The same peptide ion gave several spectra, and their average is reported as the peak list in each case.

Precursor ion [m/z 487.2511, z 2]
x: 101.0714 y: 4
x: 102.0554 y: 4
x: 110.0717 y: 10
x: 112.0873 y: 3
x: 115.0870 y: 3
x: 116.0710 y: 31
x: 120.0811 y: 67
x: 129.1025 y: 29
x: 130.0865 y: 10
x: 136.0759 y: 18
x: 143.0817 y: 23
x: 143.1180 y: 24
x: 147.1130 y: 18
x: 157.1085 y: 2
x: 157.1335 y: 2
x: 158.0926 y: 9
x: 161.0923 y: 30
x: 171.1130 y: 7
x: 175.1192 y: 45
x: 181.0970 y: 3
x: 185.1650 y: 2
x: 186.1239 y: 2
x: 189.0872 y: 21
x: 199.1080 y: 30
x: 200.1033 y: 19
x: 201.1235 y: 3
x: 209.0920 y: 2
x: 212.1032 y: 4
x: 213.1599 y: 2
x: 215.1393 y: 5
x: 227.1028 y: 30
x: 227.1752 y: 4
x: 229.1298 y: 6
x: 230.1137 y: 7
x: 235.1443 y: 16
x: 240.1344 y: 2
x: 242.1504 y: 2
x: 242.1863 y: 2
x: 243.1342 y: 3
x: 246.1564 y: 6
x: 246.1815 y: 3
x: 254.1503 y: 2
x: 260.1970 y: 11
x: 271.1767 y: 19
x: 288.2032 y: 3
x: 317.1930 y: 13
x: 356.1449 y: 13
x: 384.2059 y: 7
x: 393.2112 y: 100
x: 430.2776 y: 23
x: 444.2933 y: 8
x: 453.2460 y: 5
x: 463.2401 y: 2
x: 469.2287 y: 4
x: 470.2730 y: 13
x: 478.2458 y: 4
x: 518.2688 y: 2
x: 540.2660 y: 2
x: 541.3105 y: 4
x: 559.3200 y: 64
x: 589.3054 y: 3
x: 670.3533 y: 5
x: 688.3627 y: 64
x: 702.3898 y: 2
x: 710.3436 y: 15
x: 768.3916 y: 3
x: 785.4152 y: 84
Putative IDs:
  STPEELAAR (firm, 99%)
Modified residues: none
Formula: C40H68N12O16
Matched intensity: 63%
Cleavages seen: 7 of 8
Residues the ladder does not order: S1-T2
Peak labels: 175.1192: y1, 246.1564: y2, 317.1930: y3, 430.2776: y4, 559.3200: y5, 688.3627: y6, 785.4152: y7, 393.2112: y7^2, 189.0872: b2, 157.1085: y1-H2O, 158.0926: y1-NH3, 229.1298: y2-NH3, 541.3105: y5-H2O, 670.3533: y6-H2O, 768.3916: y7-NH3, 384.2059: y7-H2O^2, 161.0923: a2, 478.2458: p-H2O^2, 115.0870: internal-AA-CO, 143.0817: internal-AA, 171.1130: internal-TP-CO, 181.0970: internal-TP-H2O, 199.1080: internal-TP, 209.0920: internal-PE-H2O, 215.1393: internal-EL-CO, 227.1028: internal-PE, 243.1342: internal-EL, 356.1449: internal-PEE, 469.2287: internal-PEEL, 540.2660: internal-PEELA, 102.0554: imm E, 112.0873: imm R-NH3

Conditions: Taxon: Escherichia coli. Acquired with HCD fragmentation.